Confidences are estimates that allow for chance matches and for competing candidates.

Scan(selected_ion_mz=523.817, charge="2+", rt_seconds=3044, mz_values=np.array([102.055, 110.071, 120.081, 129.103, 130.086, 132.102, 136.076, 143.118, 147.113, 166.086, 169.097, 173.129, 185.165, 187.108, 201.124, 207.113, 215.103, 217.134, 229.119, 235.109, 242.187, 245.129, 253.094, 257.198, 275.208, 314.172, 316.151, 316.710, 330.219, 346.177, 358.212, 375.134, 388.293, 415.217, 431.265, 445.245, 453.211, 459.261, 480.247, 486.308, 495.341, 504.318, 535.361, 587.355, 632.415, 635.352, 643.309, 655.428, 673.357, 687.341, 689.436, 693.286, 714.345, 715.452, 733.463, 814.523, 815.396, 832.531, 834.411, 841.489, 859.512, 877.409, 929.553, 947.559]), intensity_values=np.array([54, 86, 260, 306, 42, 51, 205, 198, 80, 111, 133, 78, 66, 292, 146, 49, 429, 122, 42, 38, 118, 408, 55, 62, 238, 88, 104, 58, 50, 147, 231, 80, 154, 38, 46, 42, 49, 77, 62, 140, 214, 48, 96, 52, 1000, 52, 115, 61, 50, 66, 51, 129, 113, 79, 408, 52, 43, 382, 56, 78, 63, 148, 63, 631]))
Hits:
* VDVTPFIKK: high
Modified residues: none
Share of listed intensity explained: 70%
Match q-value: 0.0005
Protein: Protein O-GlcNAcase (OGA, O60502)
Protein's organism: Homo sapiens
Marked peaks: y5 = 632.415, y8 = 947.559, b2 = 215.103, y6 = 733.463, internal PF = 245.129, y7 = 832.531, y1-H2O = 129.103, a2 = 187.108, imm F = 120.081, y2 = 275.208, internal PFI = 358.212, y3 = 388.293, internal TPF = 346.177, internal VT = 201.124, internal PFIK = 486.308, internal PF-CO = 217.134, internal IK = 242.187, internal DVT = 316.151, y4 = 535.361, b3 = 314.172, y1 = 147.113, y6-H2O = 715.452, internal VT-CO = 173.129, internal TPFI = 459.261, y8-H2O = 929.553, y2-H2O = 257.198, y5++ = 316.710, y7-H2O = 814.523, y1-NH3 = 130.086, internal VTPF = 445.245, b4 = 415.217
Likely also present: GIYAYGFEK, 2+, precursor 524.26. Ions: y4 = 480.247, y5 = 643.309, y6 = 714.345, y7 = 877.409

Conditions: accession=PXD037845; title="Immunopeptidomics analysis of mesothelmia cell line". The sample material stems from Homo sapiens. Enzyme: none (no digestion step). The instrument was Orbitrap Fusion.